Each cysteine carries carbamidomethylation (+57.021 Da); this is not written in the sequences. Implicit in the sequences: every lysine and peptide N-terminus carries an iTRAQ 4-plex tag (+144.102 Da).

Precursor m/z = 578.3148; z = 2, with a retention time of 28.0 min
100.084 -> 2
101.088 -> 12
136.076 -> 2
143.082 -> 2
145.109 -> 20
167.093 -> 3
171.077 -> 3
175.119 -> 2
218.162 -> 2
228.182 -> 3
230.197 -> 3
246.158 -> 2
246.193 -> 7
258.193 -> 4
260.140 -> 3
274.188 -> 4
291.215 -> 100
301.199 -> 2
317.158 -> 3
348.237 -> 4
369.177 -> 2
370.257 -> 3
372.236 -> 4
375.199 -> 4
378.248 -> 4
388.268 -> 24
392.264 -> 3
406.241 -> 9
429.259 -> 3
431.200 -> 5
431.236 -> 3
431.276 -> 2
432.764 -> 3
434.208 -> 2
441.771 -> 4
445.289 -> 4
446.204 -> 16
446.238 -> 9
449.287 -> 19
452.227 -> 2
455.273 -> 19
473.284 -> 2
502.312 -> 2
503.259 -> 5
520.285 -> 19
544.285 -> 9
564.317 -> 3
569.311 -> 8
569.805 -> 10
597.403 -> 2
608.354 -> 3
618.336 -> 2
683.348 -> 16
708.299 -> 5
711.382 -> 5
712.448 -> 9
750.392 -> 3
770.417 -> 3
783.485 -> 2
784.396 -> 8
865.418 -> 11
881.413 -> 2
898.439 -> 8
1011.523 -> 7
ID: LNTYNDK
Estimated confidence: almost certain
Mods: only the fixed ones; Calculated monoisotopic mass: 1154.6175 Da; Matched intensity: 56%; Bond coverage: 6 of 6; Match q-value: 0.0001; Protein match: Collagen alpha-1(XII) chain (COL12A1, Q99715); Position in protein: 2378-2384; Taxon: Homo sapiens; Neutral mass: 1154.615 Da
Labelled peaks:
immonium Y 136.08
whole tag 145.11
a1 230.20
b1 258.19
y1-NH3 274.19
y1 291.22
b2 372.24
y2 406.24
a3 445.29
b3-H2O 455.27
b3 473.28
y3-NH3 503.26
y3 520.29
precursor-H2O++ 569.31
precursor-NH3++ 569.81
b4-H2O 618.34
y4 683.35
b5 750.39
y5 784.40
b6 865.42
y6-NH3 881.41
y6 898.44

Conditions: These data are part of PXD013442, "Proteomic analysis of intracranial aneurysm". The sample under study is from Homo sapiens. Sample conditions: material: brain vessel tissue; groups in itraq mix: control and three intracranial aneurysm subgroups (pooled). Protease used: trypsin. Precursors were fragmented using HCD; instrument: LTQ Orbitrap.